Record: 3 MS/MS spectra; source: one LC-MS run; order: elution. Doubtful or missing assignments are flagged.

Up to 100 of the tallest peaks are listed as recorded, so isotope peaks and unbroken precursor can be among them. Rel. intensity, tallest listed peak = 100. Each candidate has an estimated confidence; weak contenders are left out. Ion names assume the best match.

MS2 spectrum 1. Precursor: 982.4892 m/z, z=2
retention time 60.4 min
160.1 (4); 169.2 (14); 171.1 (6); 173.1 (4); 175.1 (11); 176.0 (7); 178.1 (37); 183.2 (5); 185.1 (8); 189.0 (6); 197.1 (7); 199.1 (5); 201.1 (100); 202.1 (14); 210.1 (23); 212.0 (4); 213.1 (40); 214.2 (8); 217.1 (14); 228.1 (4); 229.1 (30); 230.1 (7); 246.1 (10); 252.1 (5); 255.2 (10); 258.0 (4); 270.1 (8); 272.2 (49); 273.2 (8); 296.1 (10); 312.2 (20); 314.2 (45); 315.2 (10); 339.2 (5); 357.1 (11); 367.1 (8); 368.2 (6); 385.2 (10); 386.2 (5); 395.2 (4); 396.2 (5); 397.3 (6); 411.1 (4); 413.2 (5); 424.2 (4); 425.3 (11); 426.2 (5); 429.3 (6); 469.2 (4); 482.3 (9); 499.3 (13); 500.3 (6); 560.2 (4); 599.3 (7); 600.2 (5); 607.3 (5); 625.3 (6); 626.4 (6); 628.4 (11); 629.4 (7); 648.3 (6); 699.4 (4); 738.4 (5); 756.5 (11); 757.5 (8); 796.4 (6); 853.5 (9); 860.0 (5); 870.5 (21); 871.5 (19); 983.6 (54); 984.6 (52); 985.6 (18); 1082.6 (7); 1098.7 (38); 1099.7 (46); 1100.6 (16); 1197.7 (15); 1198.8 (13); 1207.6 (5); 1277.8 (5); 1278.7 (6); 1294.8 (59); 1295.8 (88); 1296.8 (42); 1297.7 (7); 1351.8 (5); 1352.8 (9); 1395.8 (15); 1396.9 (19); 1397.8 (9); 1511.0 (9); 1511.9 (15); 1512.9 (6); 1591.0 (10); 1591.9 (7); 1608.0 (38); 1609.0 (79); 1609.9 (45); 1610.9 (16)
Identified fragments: 1295.8 is y11, 1609.0 is y14, 984.6 is y8, 272.2 is y2, 1099.7 is y9, 1609.9 is y14 isotope, 1296.8 is y11 isotope, 1396.9 is y12, 871.5 is y7, 985.6 is y8 isotope, 1100.6 is y9 isotope, 1511.9 is y13, 499.3 is y4, 1198.8 is y10, 628.4 is y5, 175.1 is y1, 756.5 is y6, 385.2 is y3, 255.2 is y2-NH3, 853.5 is y7-H2O, 1397.8 is y12 isotope, 1082.6 is y9-NH3, 1278.7 is y11-NH3, 1512.9 is y13 isotope, 500.3 is y4 isotope, 339.2 is b3-NH3, 1277.8 is y11-H2O, 228.1 is b2
Shortlist:
#1 NLQPDTPVDIN(+0.98)QENIPR (prob. 70%)
#2 NLQPDTPVDINQ(+0.98)ENIPR (prob. 15%)
#3 N(+0.98)LQPDTPVDINQENIPR (prob. 5%)

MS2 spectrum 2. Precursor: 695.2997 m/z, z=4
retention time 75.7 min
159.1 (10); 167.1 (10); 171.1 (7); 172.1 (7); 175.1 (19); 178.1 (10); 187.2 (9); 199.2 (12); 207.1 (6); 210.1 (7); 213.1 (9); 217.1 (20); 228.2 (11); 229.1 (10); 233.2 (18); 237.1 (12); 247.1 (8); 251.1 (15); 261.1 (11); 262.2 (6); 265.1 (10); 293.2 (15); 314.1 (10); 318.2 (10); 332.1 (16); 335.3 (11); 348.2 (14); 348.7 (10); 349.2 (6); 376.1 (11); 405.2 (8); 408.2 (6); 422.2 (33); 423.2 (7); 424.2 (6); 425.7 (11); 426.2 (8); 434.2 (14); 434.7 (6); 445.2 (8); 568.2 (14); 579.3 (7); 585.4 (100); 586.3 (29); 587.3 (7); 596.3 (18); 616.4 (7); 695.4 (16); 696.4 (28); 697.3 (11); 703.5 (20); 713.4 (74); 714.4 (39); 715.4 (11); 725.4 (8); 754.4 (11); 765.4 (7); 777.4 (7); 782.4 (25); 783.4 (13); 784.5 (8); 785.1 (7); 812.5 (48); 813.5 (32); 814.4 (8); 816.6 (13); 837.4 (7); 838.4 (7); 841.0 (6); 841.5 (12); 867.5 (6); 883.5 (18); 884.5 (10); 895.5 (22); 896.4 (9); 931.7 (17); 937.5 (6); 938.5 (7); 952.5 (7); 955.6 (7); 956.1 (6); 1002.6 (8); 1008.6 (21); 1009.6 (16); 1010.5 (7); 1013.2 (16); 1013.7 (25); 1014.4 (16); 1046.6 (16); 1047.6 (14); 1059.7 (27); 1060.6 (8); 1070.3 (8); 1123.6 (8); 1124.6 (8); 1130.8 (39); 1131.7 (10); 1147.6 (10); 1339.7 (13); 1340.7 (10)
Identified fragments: 585.4 is y4, 713.4 is y5, 812.5 is y6, 714.4 is y5 isotope, 422.2 is y3, 813.5 is y6 isotope, 586.3 is y4 isotope, 782.4 is b6, 895.5 is b7, 1008.6 is b8, 175.1 is y1, 883.5 is y7, 596.3 is b5, 1046.6 is y8, 1009.6 is b8 isotope, 1047.6 is y8 isotope, 783.4 is b6 isotope, 816.6 is b13++, 1339.7 is b11, 754.4 is a6, 335.3 is y2, 1340.7 is b11 isotope, 318.2 is y2-NH3, 159.1 is Imm-W, 1147.6 is y9, 884.5 is y7 isotope, 896.4 is b7 isotope, 405.2 is y3-NH3, 1123.6 is b9, 423.2 is y3 isotope, 765.4 is b6-NH3, 579.3 is b5-NH3
Shortlist:
#1 (+57.02)-GNDDHWIIDTDYETYAVQYSC(+57.02)R (prob. 40%)
#2 GNDDH(+57.02)WIIDTDYETYAVQYSC(+57.02)R (prob. 20%)
#3 GND(+57.02)DHWIIDTDYETYAVQYSC(+57.02)R (prob. 5%)

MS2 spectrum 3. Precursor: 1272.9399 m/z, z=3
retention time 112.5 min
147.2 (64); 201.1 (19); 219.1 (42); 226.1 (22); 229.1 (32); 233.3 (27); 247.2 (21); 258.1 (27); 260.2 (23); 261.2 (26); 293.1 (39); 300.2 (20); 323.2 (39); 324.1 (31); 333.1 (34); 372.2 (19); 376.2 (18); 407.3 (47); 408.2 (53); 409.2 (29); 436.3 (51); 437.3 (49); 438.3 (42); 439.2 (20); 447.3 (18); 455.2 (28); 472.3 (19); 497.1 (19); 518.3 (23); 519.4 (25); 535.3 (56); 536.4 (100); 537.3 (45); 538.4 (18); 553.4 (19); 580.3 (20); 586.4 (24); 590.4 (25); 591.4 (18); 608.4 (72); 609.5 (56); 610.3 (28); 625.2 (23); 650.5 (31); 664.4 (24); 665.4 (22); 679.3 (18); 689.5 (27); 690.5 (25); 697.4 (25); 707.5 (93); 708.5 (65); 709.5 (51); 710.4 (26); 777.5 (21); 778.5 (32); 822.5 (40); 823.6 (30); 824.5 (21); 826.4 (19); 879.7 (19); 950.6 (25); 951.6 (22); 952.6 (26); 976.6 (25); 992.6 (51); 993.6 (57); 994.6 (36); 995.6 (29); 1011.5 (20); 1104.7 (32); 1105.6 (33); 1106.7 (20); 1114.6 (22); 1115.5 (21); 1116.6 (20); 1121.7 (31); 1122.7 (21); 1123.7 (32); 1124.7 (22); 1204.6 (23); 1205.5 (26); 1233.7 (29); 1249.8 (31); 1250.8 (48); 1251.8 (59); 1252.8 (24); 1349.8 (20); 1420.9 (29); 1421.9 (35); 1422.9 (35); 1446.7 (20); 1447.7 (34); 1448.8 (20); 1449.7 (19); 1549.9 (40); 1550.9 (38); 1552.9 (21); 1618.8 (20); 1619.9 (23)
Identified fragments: 536.4 is y4, 707.5 is b7, 608.4 is b6, 147.2 is y1, 993.6 is y8 or b10, 1250.8 is y10, 407.3 is y3, 537.3 is y4 isotope, 1549.9 is y13, 1550.9 is y13 isotope, 778.5 is y6, 1121.7 is y9 or b11, 1233.7 is y10-NH3, 1420.9 is y12, 689.5 is b7-H2O, 590.4 is b6-H2O, 976.6 is y8-NH3 or b10-NH3, 519.4 is y4-NH3, 260.2 is y2, 665.4 is y5, 1011.5 is b18++, 1349.8 is y11, 879.7 is y7
Shortlist:
#1 ATPPQIVNGDQYC(+57.02)GDYELFVEAVEQNTLQ(+0.98)EFLK (prob. 70%)
#2 ATPPQIVNGDQYC(+57.02)GDYELFVEAVEQ(+0.98)NTLQEFLK (prob. 10%)
#3 ATPPQIVNGDQYC(+57.02)GDYELFVEAVEQN(+0.98)TLQEFLK (prob. 10%)

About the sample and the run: Peptides were generated by digestion with trypsin. Fragmentation by HCD. Low-resolution MS/MS; allow 0.5 m/z on fragment masses.